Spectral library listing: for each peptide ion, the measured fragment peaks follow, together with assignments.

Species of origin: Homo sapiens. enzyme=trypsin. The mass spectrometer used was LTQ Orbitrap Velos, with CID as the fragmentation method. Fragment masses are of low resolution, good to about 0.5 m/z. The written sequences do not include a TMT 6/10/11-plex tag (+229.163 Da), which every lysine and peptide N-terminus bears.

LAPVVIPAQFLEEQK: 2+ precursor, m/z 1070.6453
BEGIN PEAKS
335.38 / 17%
343.38 / 11% b1
414.31 / 40% b2
415.31 / 9% b2 13C
478.42 / 11%
579.42 / 21%
610.49 / 30% b4
611.38 / 8% b4 13C
633.54 / 10% y3
634.60 / 10%
660.48 / 13%
674.40 / 100%
675.34 / 22%
678.59 / 12%
679.35 / 8%
709.37 / 46% b5
710.46 / 12% b5 13C
762.48 / 10% y4
773.60 / 26%
774.64 / 9%
779.39 / 13%
822.68 / 54% b6
823.74 / 10% b6 13C
849.10 / 10%
890.49 / 8%
902.54 / 12%
908.61 / 54%
1003.48 / 33%
1004.60 / 8%
1011.46 / 8%
1039.38 / 65%
1102.69 / 21%
1138.63 / 40%
1139.67 / 31%
1140.84 / 9%
1222.64 / 8%
1233.75 / 26%
1234.80 / 12%
1239.72 / 14%
1318.73 / 84% y9
1319.75 / 56% y9 13C
1320.77 / 26%
1350.66 / 34%
1362.72 / 11%
1363.86 / 10%
1368.77 / 31%
1369.77 / 24%
1432.01 / 24% y10
1432.87 / 21% y10 13C
1463.83 / 22%
1464.97 / 17%
1467.77 / 60%
1468.80 / 42%
1469.89 / 9%
1530.87 / 8% y11
1531.94 / 17%
1665.08 / 8%
1727.06 / 34% y13
1728.11 / 33% y13 13C
1729.07 / 17%
1730.11 / 9%
1798.15 / 9% y14
1799.24 / 8% y14 13C
1985.78 / 10%
END PEAKS
Estimated probability: 0.99

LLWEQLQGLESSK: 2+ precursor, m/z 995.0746
BEGIN PEAKS
315.37 / 16% a1
343.27 / 33% b1
376.30 / 18% y1
456.40 / 67% b2
457.37 / 12% b2 13C
463.33 / 20% y2
550.34 / 53% y3
551.46 / 13% y3 13C
614.39 / 8% a3
642.46 / 42% b3
643.44 / 14% b3 13C
679.43 / 36% y4
680.48 / 8% y4 13C
743.55 / 8% a4
771.49 / 71% b4
772.51 / 35% b4 13C
792.51 / 12% y5
848.93 / 14%
849.57 / 100% y6
850.57 / 54% y6 13C
871.48 / 9% a5
899.57 / 64% b5
900.58 / 32% b5 13C
901.72 / 9%
959.76 / 23%
960.57 / 34% y7-NH3
961.57 / 31%
962.72 / 12%
1012.61 / 35% b6
1013.60 / 30%
1029.78 / 9%
1090.74 / 49% y8
1091.76 / 22% y8 13C
1092.68 / 8%
1122.72 / 8% b7-H2O
1140.65 / 47% b7
1141.72 / 37% b7 13C
1142.71 / 14%
1197.71 / 16% b8
1198.85 / 9% b8 13C
1201.84 / 14%
1202.83 / 11%
1203.79 / 11%
1218.73 / 37% y9
1219.76 / 19% y9 13C
1310.85 / 14% b9
1311.82 / 12% b9 13C
1347.79 / 31% y10
1348.82 / 30% y10 13C
1349.78 / 10%
1439.89 / 20% b10
1440.91 / 12% b10 13C
1441.95 / 8%
1533.93 / 36% y11
1534.97 / 26% y11 13C
1535.83 / 8%
1537.02 / 9%
1646.97 / 24% y12
1648.08 / 22% y12 13C
1760.28 / 8%
1834.48 / 27%
1835.31 / 31%
1836.23 / 32%
1837.14 / 17%
END PEAKS
Estimated probability: 0.99

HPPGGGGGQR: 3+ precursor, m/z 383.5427
BEGIN PEAKS
173.17 / 3%
175.14 / 6% y1
176.14 / 2%
184.20 / 1%
195.09 / 1%
229.21 / 2%
230.22 / 22%
231.22 / 2%
232.58 / 2%
243.52 / 12%
244.24 / 3%
245.09 / 1%
248.24 / 3%
252.22 / 1%
262.25 / 7%
263.28 / 3%
267.28 / 4%
305.06 / 1%
309.74 / 5% b4++
324.39 / 1%
334.39 / 2%
338.31 / 5% b5++
339.35 / 29% a1
340.31 / 5%
343.38 / 44% y8++
344.32 / 2%
345.21 / 1%
358.83 / 2%
360.30 / 2% y3
391.93 / 100% y9++
392.79 / 7%
417.33 / 1%
432.33 / 1%
464.34 / 2% b2
473.60 / 1%
474.34 / 3% y5
485.40 / 5%
486.41 / 4%
487.62 / 2%
488.51 / 1%
531.26 / 6% y6
532.34 / 1% y6 13C
588.34 / 13% y7
589.35 / 5% y7 13C
685.43 / 11% y8
686.40 / 5% y8 13C
END PEAKS
Estimated probability: 0.99